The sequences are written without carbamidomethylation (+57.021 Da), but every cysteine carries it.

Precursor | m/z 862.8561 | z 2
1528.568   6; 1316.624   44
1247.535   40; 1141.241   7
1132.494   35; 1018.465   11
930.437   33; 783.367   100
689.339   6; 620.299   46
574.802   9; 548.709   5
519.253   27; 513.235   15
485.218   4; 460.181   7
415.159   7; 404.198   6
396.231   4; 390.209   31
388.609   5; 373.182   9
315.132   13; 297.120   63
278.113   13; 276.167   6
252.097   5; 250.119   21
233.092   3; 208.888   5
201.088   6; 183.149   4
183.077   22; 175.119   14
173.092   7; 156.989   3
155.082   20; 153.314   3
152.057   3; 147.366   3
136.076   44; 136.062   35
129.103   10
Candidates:
#1 EANYDDSFYTENTR	99%
PTMs: none
Mass error: +0.9 ppm
Explained intensity: 71%
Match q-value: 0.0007
Order taken from the database: E1-A2, D6-S7
Ions assigned:
* 136.076 = immonium Y
* 173.092 = a2
* 175.119 = y1
* 183.077 = b2-H2O
* 201.088 = b2
* 250.119 = internal-NY-CO
* 276.167 = y2
* 278.113 = internal-NY
* 297.120 = b3-H2O
* 315.132 = b3
* 373.182 = y3-NH3
* 390.209 = y3
* 460.181 = b4-H2O
* 519.253 = y4
* 620.299 = y5
* 783.367 = y6
* 930.437 = y7
* 1132.494 = y9
* 1247.535 = y10

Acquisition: Proteomics-type runs of Bacillus samples. Recorded for this sample: organism: Bacillus sp. enzyme=trypsin.